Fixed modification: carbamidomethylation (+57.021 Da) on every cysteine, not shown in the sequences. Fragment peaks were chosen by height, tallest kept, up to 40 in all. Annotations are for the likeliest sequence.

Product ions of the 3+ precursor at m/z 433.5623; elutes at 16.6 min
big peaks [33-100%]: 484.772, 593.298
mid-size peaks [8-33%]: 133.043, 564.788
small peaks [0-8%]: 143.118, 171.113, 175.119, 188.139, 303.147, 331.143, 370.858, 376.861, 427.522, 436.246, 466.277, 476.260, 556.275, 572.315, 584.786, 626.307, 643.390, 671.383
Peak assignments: 175.12 y1, 436.25 y7 2+, 484.77 y8 2+, 564.79 y9 2+, 376.86 y9 3+, 593.30 y10 2+, 171.11 b2, 331.14 b3, 476.26 y8-NH3 2+, 556.28 y9-NH3 2+, 584.79 y10-NH3 2+, 143.12 a2, 303.15 a3, 133.04 Imm-C(cam)
First choice: LGCPNQRGLQR
Probability correct: 99%
Chemical formula: C52H91N21O16S | Precursor neutral mass: 1297.665 Da | Order taken from the database: N5-Q10
Looks chimeric with: RTVSQVCPPPR [z=3] - 466.28 y4, 572.32 b5, 626.31 y5, 671.38 b6

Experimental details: The method of fragmentation was HCD. Source: synthetic peptides.